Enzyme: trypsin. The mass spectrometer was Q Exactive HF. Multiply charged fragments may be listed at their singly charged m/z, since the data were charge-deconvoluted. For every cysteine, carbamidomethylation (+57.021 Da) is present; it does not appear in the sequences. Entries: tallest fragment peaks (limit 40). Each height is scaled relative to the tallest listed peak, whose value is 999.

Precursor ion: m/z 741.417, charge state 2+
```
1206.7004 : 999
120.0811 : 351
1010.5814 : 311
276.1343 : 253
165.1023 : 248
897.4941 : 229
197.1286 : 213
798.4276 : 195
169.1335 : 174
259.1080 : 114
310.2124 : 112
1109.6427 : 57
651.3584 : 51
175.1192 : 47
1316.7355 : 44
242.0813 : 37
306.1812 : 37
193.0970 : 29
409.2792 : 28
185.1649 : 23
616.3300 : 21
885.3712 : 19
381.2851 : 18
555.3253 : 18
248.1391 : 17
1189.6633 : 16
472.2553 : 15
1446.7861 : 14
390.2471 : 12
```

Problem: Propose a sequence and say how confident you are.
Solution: FQPVIVFNFSKR [high]

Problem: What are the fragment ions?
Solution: 175.1192 y1+ | 390.2471 y3+ | 651.3584 y5+ | 798.4276 y6+ | 897.4941 y7+ | 1010.5814 y8+ | 1109.6427 y9+ | 555.3253 y9++ | 1206.7004 y10+ | 276.1343 b2+ | 472.2553 b4+ | 1189.6633 y10-NH3+ | 259.1080 b2-NH3+ | 248.1391 a2+ | 169.1335 int. PV-CO | 197.1286 int. PV | 310.2124 int. PVI | 409.2792 int. PVIV | 120.0811 imm(F)

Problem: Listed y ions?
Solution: y1, y3, y5, y6, y7, y8, y9 and y10.